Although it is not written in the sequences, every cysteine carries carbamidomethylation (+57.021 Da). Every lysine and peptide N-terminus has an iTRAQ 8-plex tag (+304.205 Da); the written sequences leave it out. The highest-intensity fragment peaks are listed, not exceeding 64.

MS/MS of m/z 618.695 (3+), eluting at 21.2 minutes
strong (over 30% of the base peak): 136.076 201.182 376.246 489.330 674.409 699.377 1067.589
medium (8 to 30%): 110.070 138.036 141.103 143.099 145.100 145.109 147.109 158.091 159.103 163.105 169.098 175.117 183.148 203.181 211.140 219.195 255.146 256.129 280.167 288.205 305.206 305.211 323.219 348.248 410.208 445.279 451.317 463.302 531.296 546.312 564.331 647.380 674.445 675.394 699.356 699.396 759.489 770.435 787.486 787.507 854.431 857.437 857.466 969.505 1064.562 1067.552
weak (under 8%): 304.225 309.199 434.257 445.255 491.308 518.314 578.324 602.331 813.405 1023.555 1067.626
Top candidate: AIQGIPLSAPASATPR (0.99)
Modified residues: only the fixed ones | Monoisotopic mass: 1853.0678 Da | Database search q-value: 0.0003
Assigned peaks:
mz,ion
175.117,y1
531.296,y5
602.331,y6
699.377,y7
857.437,y9
1067.589,y11
376.246,b1
489.330,b2
674.409,b4
787.507,b5
158.091,y1-17
255.146,y2-17
1067.626,b8-17
256.129,internal SAP
305.211,tag ion

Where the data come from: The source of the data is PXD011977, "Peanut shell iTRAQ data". Taxonomy: Arachis hypogaea. The sample: run type: fraction series; material: shell; extract: high-pH reversed-phase peptide fraction; itraq channels: mixed treatment conditions. Cleavage enzyme: trypsin. For these measurements the instrument was TripleTOF 5600.